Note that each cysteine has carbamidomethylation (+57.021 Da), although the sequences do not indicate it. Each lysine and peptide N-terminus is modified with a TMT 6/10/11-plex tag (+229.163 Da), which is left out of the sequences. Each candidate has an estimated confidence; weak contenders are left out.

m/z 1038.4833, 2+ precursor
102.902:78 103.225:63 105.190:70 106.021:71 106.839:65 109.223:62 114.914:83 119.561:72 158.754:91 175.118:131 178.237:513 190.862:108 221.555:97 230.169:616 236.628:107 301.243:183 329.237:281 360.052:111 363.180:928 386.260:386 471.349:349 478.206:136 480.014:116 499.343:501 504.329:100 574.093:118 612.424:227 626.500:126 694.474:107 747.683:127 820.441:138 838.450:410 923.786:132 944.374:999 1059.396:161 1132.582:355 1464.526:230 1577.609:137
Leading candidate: VGLIGSCTN(deam)SSYEDMGR [99%]
Modifications: deamidation on N9
Calculated mass: 2074.9502 Da
Intensity explained: 65%
Bond coverage: 9 of 16
From protein: Aconitate hydratase, mitochondrial (ACO2, A0ABI8ADN6)
Measured neutral mass: 2074.952 Da
Fragment matches: y1 175.118, tag ion 230.169, a1 301.243, b1 329.237, y3 363.180, b2 386.260, a3 471.349, y4 478.206, b3 499.343, b4 612.424, y8 944.374, y9 1059.396, b9 1132.582, y13 1464.526, y14 1577.609

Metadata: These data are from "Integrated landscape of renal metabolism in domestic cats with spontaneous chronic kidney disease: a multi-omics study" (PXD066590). Sample origin: Felis catus. Sample details: material: kidney cortex. Proteolytic enzyme: trypsin. Spectrometer: Orbitrap Fusion Lumos.